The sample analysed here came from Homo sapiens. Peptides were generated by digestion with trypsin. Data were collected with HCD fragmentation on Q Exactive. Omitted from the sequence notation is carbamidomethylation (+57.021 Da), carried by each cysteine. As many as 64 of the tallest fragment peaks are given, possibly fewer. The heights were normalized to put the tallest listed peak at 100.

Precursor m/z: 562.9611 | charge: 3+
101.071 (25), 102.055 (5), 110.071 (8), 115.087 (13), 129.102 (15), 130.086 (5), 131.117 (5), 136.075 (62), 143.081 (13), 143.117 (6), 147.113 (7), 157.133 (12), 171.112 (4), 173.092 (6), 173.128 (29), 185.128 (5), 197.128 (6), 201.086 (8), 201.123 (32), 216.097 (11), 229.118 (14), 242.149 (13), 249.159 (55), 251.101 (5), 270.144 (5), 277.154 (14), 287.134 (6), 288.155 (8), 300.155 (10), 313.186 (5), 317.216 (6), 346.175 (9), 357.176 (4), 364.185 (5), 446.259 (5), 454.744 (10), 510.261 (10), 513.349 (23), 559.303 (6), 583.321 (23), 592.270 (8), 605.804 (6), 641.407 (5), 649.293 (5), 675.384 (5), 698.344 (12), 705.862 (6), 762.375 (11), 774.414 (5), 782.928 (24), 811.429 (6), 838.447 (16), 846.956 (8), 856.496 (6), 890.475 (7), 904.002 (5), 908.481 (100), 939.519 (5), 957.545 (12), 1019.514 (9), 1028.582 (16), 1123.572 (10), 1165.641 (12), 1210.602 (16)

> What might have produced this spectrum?
IYSLSSQPIDHEGIK [very strong]

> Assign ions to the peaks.
immonium Q = 101.071; immonium E = 102.055; immonium H = 110.071; y1-H2O = 129.102; y1-NH3 = 130.086; immonium Y = 136.075; int(GI-CO) = 143.117; y1 = 147.113; int(GI) = 171.112; int(SL-CO) = 173.128; int(SL) = 201.123; int(SQ) = 216.097; int(ID) = 229.118; a2 = 249.159; int(YS) = 251.101; int(SLS-H2O) = 270.144; b2 = 277.154; int(SLS) = 288.155; int(EGI) = 300.155; y3 = 317.216; b3-H2O = 346.175; b3 = 364.185; y4 = 446.259; y8^2+ = 454.744; y9-NH3^2+ = 510.261; y5 = 583.321; int(PIDHE) = 592.270; y11^2+ = 605.804; int(PIDHEG) = 649.293; y6 = 698.344; y13^2+ = 705.862; y7 = 811.429; y8-H2O = 890.475; y8 = 908.481; y9-NH3 = 1019.514; y10 = 1123.572; y11 = 1210.602

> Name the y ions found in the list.
y1, y3, y4, y5, y6, y7, y8, y10, y11 and y13.